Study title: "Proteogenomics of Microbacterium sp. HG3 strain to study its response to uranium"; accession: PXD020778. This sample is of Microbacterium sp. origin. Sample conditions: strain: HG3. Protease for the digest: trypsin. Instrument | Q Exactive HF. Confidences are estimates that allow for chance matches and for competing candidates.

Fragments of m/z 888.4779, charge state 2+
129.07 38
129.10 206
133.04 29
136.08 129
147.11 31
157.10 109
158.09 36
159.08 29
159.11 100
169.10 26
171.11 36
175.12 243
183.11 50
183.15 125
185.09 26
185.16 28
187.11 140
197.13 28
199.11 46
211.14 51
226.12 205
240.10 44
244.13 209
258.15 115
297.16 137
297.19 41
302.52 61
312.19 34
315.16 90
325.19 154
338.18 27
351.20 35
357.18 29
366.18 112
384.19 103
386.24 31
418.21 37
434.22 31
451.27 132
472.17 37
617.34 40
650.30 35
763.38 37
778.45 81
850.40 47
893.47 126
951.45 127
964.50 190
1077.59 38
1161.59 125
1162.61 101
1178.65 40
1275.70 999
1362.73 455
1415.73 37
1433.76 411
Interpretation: GVSVASPTIADVIDIYR
Confidence in the match: high, 99%
Mods: none
Molecular formula: C79H130N20O26
Calculated mass: 1774.9465 Da
Error: -3.0 ppm
Explained intensity: 72%
Backbone bonds with an ion: 13 of 16
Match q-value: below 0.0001
Order taken from the database: G1-V2, V12-D14
Peak labels: a2 at 129.10; imm. Y at 136.08; b2 at 157.10; y1-NH3 at 158.09; internal-AS at 159.08; internal-VS-CO at 159.11; internal-VS-H2O at 169.10; internal-VA at 171.11; y1 at 175.12; internal-SP at 185.09; internal-VS at 187.11; internal-PT at 199.11; b3-H2O at 226.12; b3 at 244.13; internal-SVA at 258.15; internal-PTI at 312.19; b4-H2O at 325.19; y2 at 338.18; internal-ASPT at 357.18; y3 at 451.27; y6 at 778.45; y7 at 893.47; y8 at 964.50; y9 at 1077.59; y10 at 1178.65; y11 at 1275.70; y12 at 1362.73; y13 at 1433.76